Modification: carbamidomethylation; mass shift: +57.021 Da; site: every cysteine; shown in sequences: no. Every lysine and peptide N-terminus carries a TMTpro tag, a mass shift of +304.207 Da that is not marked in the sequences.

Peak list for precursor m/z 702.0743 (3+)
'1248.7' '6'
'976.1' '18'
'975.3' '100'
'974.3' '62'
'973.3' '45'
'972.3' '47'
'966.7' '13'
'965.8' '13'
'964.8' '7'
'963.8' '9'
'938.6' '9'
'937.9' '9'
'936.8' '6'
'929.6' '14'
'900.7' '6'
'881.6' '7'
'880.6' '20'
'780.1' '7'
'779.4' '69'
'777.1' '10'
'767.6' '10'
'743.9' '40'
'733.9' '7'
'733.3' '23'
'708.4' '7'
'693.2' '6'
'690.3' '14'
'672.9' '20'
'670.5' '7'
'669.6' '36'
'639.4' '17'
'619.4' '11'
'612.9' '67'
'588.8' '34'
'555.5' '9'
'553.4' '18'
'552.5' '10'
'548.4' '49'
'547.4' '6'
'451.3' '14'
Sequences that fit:
  NKEEDLQSTK (99%)
Molecular formula: C72[13C]21H157N17[15N]6O30
Precursor mass error: +0.8 ppm
Intensity explained: 25%
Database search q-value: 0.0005
Species: Homo sapiens
Observed mass: 2103.201 Da
Peaks accounted for: y(1) at 451.3 | y(2) at 552.5 | b(4)²⁺ at 555.5 | b(5)²⁺ at 612.9 | y(3) at 639.4 | b(6)²⁺ at 669.6 | b(7)²⁺ at 733.3 | y(4) at 767.6 | b(8)²⁺ at 777.1 | y(5) at 880.6 | y(5) 13C at 881.6

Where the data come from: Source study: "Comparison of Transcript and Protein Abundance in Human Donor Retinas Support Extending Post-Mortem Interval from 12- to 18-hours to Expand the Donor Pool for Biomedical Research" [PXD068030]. Sample species: Homo sapiens. Recorded for this sample: material: retina (macular punch inferior to fovea); mixed in multiplex: post-mortem interval 12 h and 18 h, 7 donors; fraction: high pH fraction 25% acetonitrile. The peptides result from digestion with trypsin. Fragmentation by CID; spectra measured on Orbitrap Eclipse. MS2 resolution: low (0.5 m/z tolerance).